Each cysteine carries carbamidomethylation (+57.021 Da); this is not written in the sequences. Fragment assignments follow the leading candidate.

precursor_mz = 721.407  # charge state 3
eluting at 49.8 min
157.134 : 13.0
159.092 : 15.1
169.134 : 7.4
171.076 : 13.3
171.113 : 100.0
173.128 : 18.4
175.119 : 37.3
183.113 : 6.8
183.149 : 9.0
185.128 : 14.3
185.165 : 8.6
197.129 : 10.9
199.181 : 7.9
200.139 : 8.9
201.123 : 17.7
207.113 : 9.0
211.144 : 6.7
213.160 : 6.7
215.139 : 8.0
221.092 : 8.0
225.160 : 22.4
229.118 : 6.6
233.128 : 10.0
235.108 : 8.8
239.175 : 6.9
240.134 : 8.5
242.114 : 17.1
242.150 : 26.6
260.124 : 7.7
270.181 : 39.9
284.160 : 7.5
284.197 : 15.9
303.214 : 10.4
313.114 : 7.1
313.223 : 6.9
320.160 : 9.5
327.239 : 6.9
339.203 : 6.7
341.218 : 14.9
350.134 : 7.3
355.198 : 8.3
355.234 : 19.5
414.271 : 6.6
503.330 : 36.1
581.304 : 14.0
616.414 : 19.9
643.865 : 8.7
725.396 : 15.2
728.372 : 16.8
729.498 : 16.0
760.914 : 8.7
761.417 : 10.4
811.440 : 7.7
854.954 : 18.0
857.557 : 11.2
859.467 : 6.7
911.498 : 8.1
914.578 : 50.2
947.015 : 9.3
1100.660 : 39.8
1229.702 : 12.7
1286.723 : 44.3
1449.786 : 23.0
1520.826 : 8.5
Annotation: y1 at 175.119, y2 at 303.214, y4 at 503.330, y5 at 616.414, y6 at 729.498, y7 at 857.557, y8 at 914.578, y9 at 1100.660, y10 at 1229.702, y11 at 1286.723, y11^2+ at 643.865, y12 at 1449.786, y12^2+ at 725.396, y13 at 1520.826, y13^2+ at 760.914, y14^2+ at 811.440, y15^2+ at 854.954, y16^2+ at 911.498, y17^2+ at 947.015, b2 at 171.113, b3 at 270.181, b4 at 341.218, y3-NH3^2+ at 200.139, a4 at 313.223, AL-CO internal at 157.134, LS-CO internal at 173.128, LS-H2O internal at 183.113, AL internal at 185.128, LS internal at 201.123, AY-CO internal at 207.113, YG internal at 221.092, AY internal at 235.108, STA-H2O internal at 242.114, QL internal at 242.150, STA internal at 260.124, VAL internal at 284.197, YGE internal at 350.134, QLI internal at 355.234, immonium W at 159.092, y13^2+ 13C at 761.417
Sequence: VAVALSTAYGEWGQLISLKR
Match confidence: 99%
Modified residues: none
Intensity explained: 78%
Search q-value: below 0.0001
From protein: CinA-like protein (VSAL_I1773, B6EN47)
Protein positions: 343-362

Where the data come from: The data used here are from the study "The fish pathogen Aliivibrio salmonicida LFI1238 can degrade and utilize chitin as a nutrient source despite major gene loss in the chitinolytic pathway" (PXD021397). Species sampled: Aliivibrio salmonicida LFI1238. The peptides come from proteins digested with trypsin. MS instrument: Q Exactive | fragmentation: HCD.